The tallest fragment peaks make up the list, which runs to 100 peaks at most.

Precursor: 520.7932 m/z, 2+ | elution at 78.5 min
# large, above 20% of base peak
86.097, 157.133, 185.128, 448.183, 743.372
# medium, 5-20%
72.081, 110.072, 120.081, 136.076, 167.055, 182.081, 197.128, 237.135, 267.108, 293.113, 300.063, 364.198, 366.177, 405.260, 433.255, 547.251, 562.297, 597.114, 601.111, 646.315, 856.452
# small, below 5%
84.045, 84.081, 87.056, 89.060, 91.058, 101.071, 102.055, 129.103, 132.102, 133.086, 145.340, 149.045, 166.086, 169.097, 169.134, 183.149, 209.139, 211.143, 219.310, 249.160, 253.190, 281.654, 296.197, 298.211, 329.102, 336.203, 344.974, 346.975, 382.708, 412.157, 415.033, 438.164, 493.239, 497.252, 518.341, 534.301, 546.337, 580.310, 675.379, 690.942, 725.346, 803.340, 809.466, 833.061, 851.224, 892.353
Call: ALLPVVHEY
Estimated probability: 99%
Close rivals: none found
Modified residues: none | Error: +1.6 ppm | Bonds covered: 6 of 8 | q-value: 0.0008 | Observed mass: 1039.572 Da
Fragment ions:
72.081	imm V
84.045	imm E-18
86.097	imm L/I
102.055	imm E
110.072	imm H
136.076	imm Y
157.133	a2
169.134	PV-28 internal
182.081	y1
183.149	LP-28 internal
185.128	b2
197.128	PV internal
209.139	VH-28 internal
211.143	LP internal
237.135	VH internal
267.108	HE internal
293.113	y2-18
296.197	PVV internal
298.211	b3
336.203	VVH internal
366.177	VHE internal
433.255	PVVH internal
448.183	y3
547.251	y4
562.297	PVVHE internal
646.315	y5
743.372	y6
856.452	y7

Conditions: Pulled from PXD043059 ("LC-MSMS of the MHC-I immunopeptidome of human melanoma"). Sample organism: Homo sapiens. Sample conditions: extract: MHC class I immunoprecipitated peptides. No digest: the peptides were measured without adding a protease. Instrument of acquisition: orbitrap.